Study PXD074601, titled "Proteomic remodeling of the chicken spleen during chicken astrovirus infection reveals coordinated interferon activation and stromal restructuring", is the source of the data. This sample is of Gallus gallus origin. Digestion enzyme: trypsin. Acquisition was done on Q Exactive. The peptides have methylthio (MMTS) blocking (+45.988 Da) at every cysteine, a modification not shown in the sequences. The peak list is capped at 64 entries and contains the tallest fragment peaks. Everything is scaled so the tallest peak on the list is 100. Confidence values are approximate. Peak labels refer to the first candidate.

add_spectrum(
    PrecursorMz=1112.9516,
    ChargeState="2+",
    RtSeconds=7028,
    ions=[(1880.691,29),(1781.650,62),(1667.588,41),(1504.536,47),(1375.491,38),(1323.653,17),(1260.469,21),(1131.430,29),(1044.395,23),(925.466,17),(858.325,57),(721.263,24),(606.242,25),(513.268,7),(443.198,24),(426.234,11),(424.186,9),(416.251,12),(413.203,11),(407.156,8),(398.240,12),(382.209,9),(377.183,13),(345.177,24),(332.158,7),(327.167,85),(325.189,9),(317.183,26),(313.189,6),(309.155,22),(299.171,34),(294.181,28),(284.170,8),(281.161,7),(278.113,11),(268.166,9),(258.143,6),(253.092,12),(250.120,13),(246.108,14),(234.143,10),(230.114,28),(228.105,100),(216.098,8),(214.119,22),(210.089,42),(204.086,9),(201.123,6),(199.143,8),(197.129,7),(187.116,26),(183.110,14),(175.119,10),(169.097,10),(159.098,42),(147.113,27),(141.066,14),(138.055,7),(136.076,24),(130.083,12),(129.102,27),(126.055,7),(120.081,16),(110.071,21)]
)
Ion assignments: y1 +K 147.11 | y2 +F 294.18 | y4 +YC 606.24 | y5 +D 721.26 | y6 +H 858.33 | y7 +W 1044.40 | y8 +S 1131.43 | y9 +E 1260.47 | y10 +D 1375.49 | y11 +E 1504.54 | y12 +Y 1667.59 | y13 +N 1781.65 | y14 +V 1880.69 | b3 +GTS 246.11 | b4 +V 345.18 | y1-H2O 129.10 | y1-NH3 130.08 | b2-H2O 141.07 | b4-H2O 327.17 | b5-H2O 426.23 | int. VV 199.14 | int. VN 214.12 | int. HD 253.09 | int. NY 278.11 | int. NYE 407.16 | imm. H 110.07 | imm. F 120.08 | imm. Y 136.08
Top hit: GTSVVNYEDESWHDYCFK (confidence 99%)
Modifications: only the fixed ones | Explained intensity: 56% | Cleavages seen: 14 of 17 | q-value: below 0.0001 | Source protein: Four and a half LIM domains protein 1 (FHL1, A0A8V0YQA1) | Protein positions: 346-363 | Order not shown by the fragments: G1-S3, Y15-C16